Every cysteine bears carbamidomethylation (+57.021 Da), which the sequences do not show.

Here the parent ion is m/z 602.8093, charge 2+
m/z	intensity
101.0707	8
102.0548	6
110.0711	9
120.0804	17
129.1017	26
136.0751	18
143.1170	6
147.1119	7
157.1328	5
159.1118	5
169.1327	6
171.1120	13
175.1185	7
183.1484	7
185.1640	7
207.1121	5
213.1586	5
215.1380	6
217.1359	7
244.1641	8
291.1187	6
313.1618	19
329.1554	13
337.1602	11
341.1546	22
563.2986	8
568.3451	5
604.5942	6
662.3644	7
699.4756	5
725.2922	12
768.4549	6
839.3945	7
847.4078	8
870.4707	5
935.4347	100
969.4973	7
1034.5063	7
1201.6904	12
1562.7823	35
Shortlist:
  GLVPIECFNR (confidence 90%)
Formula: C53H85N15O15S; Error: -2.5 ppm; Cleavages seen: 4 of 9; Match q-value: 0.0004; Protein's organism: Mus musculus; Neutral mass: 1203.604 Da; Residues the ladder does not order: G1-L2, P4-I5, E6-N9
Assignments:
y7: 935.4347
immonium F: 120.0804
b2: 171.1120
y5: 725.2922
y1: 175.1185
y8: 1034.5063
immonium E: 102.0548
a2: 143.1170

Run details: Species listed for the study: Homo sapiens and Mus musculus. Sample conditions: method: HCD, Orbitrap MS/MS peak list (MaxQuant). The peptides come from proteins digested with trypsin. Fragments with a clear isotope pattern were recalculated as singly charged ions.